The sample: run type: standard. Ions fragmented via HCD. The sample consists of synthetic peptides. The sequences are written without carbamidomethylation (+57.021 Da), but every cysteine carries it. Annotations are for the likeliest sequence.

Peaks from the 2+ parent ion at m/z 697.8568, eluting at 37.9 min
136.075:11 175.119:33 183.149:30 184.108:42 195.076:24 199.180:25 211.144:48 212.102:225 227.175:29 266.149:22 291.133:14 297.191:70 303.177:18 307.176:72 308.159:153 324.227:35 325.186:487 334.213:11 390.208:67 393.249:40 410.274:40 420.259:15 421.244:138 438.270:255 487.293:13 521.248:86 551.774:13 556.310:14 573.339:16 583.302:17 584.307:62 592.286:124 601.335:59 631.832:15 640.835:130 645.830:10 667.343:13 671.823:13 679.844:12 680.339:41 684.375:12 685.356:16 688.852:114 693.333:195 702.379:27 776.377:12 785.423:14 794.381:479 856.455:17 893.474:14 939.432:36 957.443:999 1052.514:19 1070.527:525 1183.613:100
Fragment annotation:
136.075 Y immonium
175.119 y1
183.149 internal PL-CO
184.108 a2
195.076 b2-NH3
199.180 internal LL-CO
211.144 internal PL
212.102 b2
227.175 internal LL
297.191 a3
303.177 y2
307.176 b3-H2O
308.159 b3-NH3
324.227 internal PLL
325.186 b3
390.208 y3
410.274 a4
420.259 b4-H2O
421.244 b4-NH3
438.270 b4
487.293 internal PLLY
521.248 y4
573.339 a5
583.302 y10-H2O²⁺
584.307 b5-NH3
592.286 y5
601.335 b5
631.832 y11-H2O²⁺
640.835 y11²⁺
684.375 b6-H2O
685.356 b6-NH3
688.852 parent-H2O²⁺
693.333 y6
702.379 b6
776.377 y7-H2O
785.423 b7-H2O
794.381 y7
856.455 b8-H2O
939.432 y8-H2O
957.443 y8
1052.514 y9-H2O
1070.527 y9
1183.613 y10
Putative IDs:
#1 NPLLYTTAMSQR - 99%
Calculated mass: 1393.7024 Da
Precursor mass error: -2.4 ppm
Cleavages seen: 11 of 11
Precursor neutral mass: 1393.699 Da
Residues whose order the peaks leave open: none